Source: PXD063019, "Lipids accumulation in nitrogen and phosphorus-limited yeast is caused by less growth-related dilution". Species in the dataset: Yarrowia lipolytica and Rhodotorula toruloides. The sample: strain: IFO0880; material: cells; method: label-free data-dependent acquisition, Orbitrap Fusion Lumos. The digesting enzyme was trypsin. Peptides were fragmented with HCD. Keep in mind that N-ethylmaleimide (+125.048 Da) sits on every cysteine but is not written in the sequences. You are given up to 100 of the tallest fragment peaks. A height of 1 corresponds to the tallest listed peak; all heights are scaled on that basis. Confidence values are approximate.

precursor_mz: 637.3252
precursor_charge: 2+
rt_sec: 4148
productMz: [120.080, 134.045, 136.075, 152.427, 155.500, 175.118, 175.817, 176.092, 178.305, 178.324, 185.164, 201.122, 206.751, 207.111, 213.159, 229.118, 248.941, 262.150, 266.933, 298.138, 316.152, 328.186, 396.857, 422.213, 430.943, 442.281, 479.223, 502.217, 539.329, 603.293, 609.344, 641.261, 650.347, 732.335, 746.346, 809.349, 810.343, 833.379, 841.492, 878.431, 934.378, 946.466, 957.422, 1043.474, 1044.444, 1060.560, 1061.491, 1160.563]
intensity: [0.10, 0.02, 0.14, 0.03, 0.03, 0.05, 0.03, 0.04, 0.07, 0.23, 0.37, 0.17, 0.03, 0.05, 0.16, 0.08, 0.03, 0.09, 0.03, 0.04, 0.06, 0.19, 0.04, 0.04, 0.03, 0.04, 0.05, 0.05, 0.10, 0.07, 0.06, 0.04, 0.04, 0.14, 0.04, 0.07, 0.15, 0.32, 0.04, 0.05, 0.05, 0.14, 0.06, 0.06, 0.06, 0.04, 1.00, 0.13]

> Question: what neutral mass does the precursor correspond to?
1272.636 Da. Working: subtract the proton mass 1.00728 from the m/z, then multiply by 2.

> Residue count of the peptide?
It has 10 residues.

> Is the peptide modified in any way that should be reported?
No.

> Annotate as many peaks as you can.
175.118 [y1], 262.150 [y2], 603.293 [y4], 732.335 [y5], 833.379 [y6], 946.466 [y7], 1061.491 [y8], 1160.563 [y9], 213.159 [b2], 328.186 [b3], 1043.474 [y8-H2O], 185.164 [a2], 201.122 [internal-IS], 229.118 [internal-DL]

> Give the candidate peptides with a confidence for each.
IVDLTECISR
Confidence in the match: very strong, 99%
Also possible: none

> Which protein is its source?
Sugar phosphate phosphatase (FGENESH: predicted gene_13.192, A0A0K3CTE6, Rhodotorula toruloides), residues 99 to 108.

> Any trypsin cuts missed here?
No site was missed.